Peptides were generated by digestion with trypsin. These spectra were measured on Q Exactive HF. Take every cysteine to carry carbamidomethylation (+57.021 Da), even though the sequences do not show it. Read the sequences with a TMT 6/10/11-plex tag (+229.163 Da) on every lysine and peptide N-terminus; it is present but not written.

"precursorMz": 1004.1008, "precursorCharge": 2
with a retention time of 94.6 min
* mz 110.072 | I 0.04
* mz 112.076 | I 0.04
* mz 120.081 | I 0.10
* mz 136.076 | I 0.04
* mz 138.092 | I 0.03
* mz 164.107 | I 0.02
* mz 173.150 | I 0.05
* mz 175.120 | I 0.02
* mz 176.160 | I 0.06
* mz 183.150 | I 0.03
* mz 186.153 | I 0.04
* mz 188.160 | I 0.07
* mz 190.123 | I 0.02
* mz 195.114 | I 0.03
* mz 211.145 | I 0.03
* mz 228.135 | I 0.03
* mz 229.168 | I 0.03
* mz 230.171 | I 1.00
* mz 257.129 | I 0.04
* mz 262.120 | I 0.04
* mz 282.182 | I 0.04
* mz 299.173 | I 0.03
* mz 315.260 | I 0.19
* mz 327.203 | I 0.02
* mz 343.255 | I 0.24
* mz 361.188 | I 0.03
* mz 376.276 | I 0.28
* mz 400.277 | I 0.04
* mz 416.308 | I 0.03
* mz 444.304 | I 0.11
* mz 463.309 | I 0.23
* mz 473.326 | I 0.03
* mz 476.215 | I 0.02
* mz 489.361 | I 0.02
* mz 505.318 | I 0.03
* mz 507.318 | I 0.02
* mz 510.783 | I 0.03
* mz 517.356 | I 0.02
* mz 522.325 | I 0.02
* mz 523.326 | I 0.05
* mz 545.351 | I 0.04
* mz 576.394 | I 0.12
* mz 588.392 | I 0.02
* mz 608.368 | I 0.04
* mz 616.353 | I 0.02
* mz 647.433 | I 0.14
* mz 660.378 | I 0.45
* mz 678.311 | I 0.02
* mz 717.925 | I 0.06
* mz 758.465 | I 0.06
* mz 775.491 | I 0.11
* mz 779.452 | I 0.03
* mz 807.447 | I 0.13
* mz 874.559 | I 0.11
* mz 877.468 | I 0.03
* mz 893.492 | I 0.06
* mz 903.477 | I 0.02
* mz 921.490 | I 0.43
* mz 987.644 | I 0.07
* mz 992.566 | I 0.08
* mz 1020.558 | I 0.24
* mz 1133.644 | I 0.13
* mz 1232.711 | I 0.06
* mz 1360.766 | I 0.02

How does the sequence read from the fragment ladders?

The neutral mass of the precursor (m/z 1004.1008, 2+) is 2006.187 Da.

y ions read from the C-terminal end; the starting point is water plus a proton (19.018):
y1 376.276: +357.258 = K(+229.16)
y2 463.309: +87.033 = S
y3 576.394: +113.085 = L/I
y4 647.433: +71.039 = A
y5 775.491: +128.058 = Q
y6 874.559: +99.068 = V
y7 987.644: +113.085 = L/I
MH+ - last y ion: 1019.55 = an unassigned stretch

The b ions, taken from the N-terminus, build up from a proton (1.007):
b1 343.255: +342.248 = L/I with the terminal +229.16
b2 444.304: +101.049 = T
b3 545.351: +101.047 = T
b4 660.378: +115.027 = D
b5 807.447: +147.069 = F
b6 921.490: +114.043 = N
b7 1020.558: +99.068 = V
b8 1133.644: +113.086 = L/I
b9 1232.711: +99.067 = V
b10 1360.766: +128.055 = Q

LTTDFNVIVQALSK, calculated mass 2006.182 Da, is the peptide that was matched. The ladders do not distinguish L from I.

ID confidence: confident
Ions assigned:
* 376.276 = y1+
* 463.309 = y2+
* 576.394 = y3+
* 647.433 = y4+
* 775.491 = y5+
* 874.559 = y6+
* 987.644 = y7+
* 343.255 = b1+
* 444.304 = b2+
* 545.351 = b3+
* 660.378 = b4+
* 807.447 = b5+
* 921.490 = b6+
* 1020.558 = b7+
* 1133.644 = b8+
* 1232.711 = b9+
* 1360.766 = b10+
* 758.465 = y5-NH3+
* 903.477 = b6-H2O+
* 315.260 = a1+
* 416.308 = a2+
* 517.356 = a3+
* 779.452 = a5+
* 893.492 = a6+
* 992.566 = a7+
* 228.135 = internal-VQ
* 262.120 = internal-FN
* 299.173 = internal-VQA
* 327.203 = internal-NVI
* 361.188 = internal-FNV
* 476.215 = internal-DFNV
* 120.081 = immonium F
* 230.171 = tag ion